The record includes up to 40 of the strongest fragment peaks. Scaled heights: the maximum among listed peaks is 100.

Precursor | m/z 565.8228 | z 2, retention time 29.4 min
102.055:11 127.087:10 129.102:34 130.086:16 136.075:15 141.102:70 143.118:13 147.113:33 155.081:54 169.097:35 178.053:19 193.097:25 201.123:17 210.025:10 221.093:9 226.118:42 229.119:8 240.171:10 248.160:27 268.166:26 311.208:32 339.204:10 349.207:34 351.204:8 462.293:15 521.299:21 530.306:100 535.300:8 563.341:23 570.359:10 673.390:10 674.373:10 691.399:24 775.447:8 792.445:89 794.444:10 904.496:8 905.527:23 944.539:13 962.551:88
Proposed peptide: APGLTQTLTTK - very high, 99%
Molecular formula: C49H87N13O17
Theoretical neutral mass: 1129.6343 Da
Mass error: -2.9 ppm
Share of listed intensity explained: 82%
Precursor neutral mass: 1129.631 Da
Annotation:
ion	m/z
PG-CO internal	127.087
y1-H2O	129.102
y1-NH3	130.086
a2	141.102
y1	147.113
PG internal	155.081
b2	169.097
b3	226.118
y2	248.160
PGL internal	268.166
a4	311.208
b4	339.204
y3	349.207
y4	462.293
y10-H2O++	521.299
y10++	530.306
y5	563.341
y6-H2O	673.390
y6-NH3	674.373
y6	691.399
y7	792.445
y8	905.527
y9-H2O	944.539
y9	962.551

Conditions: The proteins underwent trypsin digestion. The spectra were recorded on Q Exactive.